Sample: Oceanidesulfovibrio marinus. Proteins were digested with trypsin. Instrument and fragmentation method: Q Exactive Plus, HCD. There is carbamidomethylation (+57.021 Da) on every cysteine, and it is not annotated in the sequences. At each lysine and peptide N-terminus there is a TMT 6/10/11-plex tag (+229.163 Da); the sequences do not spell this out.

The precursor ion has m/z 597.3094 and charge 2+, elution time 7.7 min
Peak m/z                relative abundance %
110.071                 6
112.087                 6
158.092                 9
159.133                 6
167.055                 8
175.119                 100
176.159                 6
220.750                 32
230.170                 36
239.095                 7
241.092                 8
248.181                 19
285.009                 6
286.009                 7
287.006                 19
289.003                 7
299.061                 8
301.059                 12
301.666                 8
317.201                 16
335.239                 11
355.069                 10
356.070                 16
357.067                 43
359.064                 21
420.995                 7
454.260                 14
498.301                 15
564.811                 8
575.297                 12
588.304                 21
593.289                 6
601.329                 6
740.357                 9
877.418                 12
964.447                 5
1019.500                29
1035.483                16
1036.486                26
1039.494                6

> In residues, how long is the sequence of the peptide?
A total of 8 residues.

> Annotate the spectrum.
175.119 is y1 | 230.170 is tag ion | 1019.500 is b7 | 588.304 is precursor-H2O²⁺ | 317.201 is b1 | 454.260 is b2 | 877.418 is y7 | 158.092 is y1-NH3 | 740.357 is y6 | 601.329 is b3 | 112.087 is R-NH3 immonium | 110.071 is H immonium | 593.289 is y5

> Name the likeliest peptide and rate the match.
#1 SHFTTTDR (confidence 0.95)

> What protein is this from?
ABC transporter ATP-binding protein (DQK91_11300, A0A6P1ZG60), residues 22 to 29.

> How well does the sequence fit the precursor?
theoretical_mz=597.3092; error=+0.3 ppm.

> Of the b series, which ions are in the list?
b1, b2, b3 and b7.

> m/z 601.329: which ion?
Peak at m/z 601.329, assigned b3: the first 3 residues (SHF), charge 1+.